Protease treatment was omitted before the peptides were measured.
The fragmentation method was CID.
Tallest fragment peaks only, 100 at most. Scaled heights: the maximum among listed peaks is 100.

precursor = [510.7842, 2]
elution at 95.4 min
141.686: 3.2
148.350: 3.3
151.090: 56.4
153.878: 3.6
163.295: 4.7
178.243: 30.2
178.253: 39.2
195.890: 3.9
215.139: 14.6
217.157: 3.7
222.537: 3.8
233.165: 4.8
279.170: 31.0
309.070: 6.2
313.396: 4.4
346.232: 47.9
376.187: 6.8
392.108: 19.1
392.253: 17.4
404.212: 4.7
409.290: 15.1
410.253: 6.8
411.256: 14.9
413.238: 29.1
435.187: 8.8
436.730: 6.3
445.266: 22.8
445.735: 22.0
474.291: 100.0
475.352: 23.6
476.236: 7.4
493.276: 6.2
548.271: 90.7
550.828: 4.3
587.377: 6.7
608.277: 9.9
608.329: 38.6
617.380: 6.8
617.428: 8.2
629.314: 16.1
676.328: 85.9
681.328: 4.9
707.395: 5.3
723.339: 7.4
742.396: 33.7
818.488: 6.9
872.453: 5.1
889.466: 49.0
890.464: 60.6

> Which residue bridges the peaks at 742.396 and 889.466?
For a gap of 147.070, the match is phenylalanine (F), with residue mass 147.068.

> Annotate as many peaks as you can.
279.170 [y2 +FI] | 392.253 [y3 +I] | 608.329 [y5 +TD] | 707.395 [y6 +V] | 413.238 [b4] | 629.314 [b6 +TD] | 742.396 [b7 +I] | 889.466 [b8 +F] | 376.187 [int. DIF]

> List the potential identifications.
* AEIVTDIFI (0.99)

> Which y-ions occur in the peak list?
y2, y3, y5 and y6.